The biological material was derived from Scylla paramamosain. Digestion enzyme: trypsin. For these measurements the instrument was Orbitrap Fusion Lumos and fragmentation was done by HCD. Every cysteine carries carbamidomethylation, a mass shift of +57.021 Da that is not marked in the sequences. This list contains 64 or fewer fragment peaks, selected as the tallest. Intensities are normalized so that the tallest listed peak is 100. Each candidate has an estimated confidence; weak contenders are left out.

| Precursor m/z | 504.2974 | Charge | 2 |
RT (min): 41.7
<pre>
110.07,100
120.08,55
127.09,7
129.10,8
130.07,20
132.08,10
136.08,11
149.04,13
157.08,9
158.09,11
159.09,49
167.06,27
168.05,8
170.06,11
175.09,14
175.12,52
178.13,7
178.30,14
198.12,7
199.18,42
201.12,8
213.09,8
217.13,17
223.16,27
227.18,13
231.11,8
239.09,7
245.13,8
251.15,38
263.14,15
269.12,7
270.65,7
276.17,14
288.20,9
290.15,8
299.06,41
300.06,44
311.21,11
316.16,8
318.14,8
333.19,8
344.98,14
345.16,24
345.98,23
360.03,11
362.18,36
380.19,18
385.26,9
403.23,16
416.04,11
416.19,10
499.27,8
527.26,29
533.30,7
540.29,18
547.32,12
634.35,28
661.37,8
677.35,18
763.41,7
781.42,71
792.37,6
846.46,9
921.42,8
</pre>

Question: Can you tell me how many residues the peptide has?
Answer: A total of 9 residues.

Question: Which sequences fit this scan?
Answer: LIFSTITGR 99%

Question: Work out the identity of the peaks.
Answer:
120.08: F immonium
158.09: y1-NH3
175.12: y1
199.18: a2
227.18: b2
316.16: y3-NH3
333.19: y3
547.32: y5
634.35: y6
763.41: y7-H2O
781.42: y7

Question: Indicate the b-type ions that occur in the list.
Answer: b2.